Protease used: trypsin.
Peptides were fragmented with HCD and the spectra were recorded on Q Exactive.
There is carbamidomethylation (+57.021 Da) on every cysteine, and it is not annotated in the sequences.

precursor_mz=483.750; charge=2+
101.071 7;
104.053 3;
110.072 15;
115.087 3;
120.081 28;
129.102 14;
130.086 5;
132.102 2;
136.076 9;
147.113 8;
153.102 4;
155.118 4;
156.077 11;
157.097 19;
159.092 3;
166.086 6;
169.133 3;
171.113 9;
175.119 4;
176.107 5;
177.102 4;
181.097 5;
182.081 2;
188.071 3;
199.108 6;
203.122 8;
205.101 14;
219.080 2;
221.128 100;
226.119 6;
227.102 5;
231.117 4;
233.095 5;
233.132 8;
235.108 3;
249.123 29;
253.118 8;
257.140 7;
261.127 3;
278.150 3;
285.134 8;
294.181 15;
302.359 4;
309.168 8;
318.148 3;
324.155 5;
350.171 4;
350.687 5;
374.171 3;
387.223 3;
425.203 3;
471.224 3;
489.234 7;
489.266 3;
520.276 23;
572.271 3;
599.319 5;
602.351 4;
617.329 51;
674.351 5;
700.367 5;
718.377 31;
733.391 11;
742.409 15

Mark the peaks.
a2 (221.128) | y5 (617.329) | y6 (718.377) | b2 (249.123) | imm. F (120.081) | y4 (520.276) | y2 (294.181) | y1-H2O (129.102) | internal TP-CO (171.113) | y1 (147.113) | y5 2+ (309.168) | internal TP (199.108) | internal PPE (324.155) | y5-H2O (599.319) | y1-NH3 (130.086) | y6-H2O 2+ (350.687) | internal TP-H2O (181.097) | internal PE (227.102) | y6-H2O (700.367) | b3 (350.171) | internal PEF (374.171) | internal TPPE (425.203) | internal PPEF (471.224)

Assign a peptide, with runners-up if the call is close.
- TFTPPEFK (99%)

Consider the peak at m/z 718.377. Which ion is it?
That peak, m/z 718.377, is y6: the last 6 residues (TPPEFK), charge 1+.